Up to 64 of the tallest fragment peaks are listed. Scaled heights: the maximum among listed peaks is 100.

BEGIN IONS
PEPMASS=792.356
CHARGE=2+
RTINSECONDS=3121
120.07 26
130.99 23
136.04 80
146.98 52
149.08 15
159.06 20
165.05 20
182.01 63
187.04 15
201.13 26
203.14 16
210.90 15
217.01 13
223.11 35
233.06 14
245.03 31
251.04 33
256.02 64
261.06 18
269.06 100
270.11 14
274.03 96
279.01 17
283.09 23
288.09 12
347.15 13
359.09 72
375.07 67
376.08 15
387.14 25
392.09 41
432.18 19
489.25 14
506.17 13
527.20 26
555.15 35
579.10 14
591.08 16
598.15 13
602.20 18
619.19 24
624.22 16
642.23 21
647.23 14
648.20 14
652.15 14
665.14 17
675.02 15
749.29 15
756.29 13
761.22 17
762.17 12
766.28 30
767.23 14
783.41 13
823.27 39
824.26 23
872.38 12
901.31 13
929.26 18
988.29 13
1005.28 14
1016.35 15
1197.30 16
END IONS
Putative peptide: ASDIPYNPFFYSY
Confidence in the match: very high
PTMs: none | Elemental formula: C78H98N14O22 | Calculated mass: 1582.6980 Da | Share of listed intensity explained: 46% | Cleavages seen: 9 of 12 | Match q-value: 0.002 | Protein match: Xaa-Pro aminopeptidase 2 (XPNPEP2, O43895) | Protein's organism: Homo sapiens | Precursor neutral mass: 1582.697 Da | Cleavage: one end was not made by the enzyme | Stretches of unproven order: A1-S2, P5-Y6, P8-F9
Explained peaks:
F immonium 120.07
a2 130.99
Y immonium 136.04
b2 159.06
y1 182.01
y2-H2O 251.04
b3-H2O 256.02
y2 269.06
b3 274.03
a4 359.09
b4 387.14
y3 432.18
y4 579.10
b6 647.23
b7 761.22
precursor-H2O 2+ 783.41
y6 823.27
y6 isotope 824.26
b9-NH3 988.29
b9 1005.28

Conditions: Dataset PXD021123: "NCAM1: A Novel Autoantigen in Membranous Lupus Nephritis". The biological material was derived from Homo sapiens. Sample conditions: material: frozen kidney biopsy tissue; extract: IgG co-immunoprecipitation (protein G beads). Protein digestion was performed with trypsin. MS instrument: Orbitrap Fusion Lumos | fragmentation: HCD. MS2 resolution: low (0.5 m/z tolerance).